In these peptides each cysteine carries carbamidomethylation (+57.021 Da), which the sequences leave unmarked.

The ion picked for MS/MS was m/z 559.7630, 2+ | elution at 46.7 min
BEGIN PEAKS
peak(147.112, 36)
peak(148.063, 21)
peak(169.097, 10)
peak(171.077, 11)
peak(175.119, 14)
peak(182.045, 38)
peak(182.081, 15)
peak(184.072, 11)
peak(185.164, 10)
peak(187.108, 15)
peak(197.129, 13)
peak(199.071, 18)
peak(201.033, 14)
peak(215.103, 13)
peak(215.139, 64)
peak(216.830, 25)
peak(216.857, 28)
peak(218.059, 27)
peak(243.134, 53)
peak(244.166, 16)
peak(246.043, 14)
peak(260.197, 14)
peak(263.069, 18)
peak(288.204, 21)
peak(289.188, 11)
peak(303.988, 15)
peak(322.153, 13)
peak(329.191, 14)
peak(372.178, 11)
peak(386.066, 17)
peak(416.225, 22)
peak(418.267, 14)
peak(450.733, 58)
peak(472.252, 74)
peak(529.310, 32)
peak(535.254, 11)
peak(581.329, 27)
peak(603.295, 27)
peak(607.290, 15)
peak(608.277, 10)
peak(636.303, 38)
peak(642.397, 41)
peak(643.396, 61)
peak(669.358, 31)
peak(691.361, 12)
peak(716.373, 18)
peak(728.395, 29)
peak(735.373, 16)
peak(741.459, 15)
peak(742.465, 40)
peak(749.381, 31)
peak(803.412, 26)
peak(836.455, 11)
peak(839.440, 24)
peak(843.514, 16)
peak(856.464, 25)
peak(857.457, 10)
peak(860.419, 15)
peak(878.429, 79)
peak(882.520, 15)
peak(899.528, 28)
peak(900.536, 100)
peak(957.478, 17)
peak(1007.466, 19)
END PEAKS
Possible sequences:
1. DM[+15.9949]QFYGTLK, probability 90%
Molecular formula: C50H75N11O16S | Error: +0.0 ppm | Matched intensity: 11% | Bonds covered: 6 of 8 | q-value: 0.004 | From protein: Phylloquinone omega-hydroxylase CYP4F2-like (LOC507615, A0AAA9S7M4) | Location: 161-169 | Species: Bos taurus | Neutral mass: 1117.511 Da | Order not fixed by the main ion series: D1-M2, G6-T7
Fragment matches: {"y1 +K": 147.112, "y2 +L": 260.197, "y4 +GT": 418.267, "y5 +Y": 581.329, "y6 +F": 728.395, "y7 +Q": 856.464, "b2 +DM[+15.9949]": 263.069, "b2-CH4SO": 199.071}

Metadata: Origin (species): Bos taurus. Conditions of this sample: material: testes parenchyma. Protease used: trypsin. Fragmentation: HCD; instrument: Q Exactive.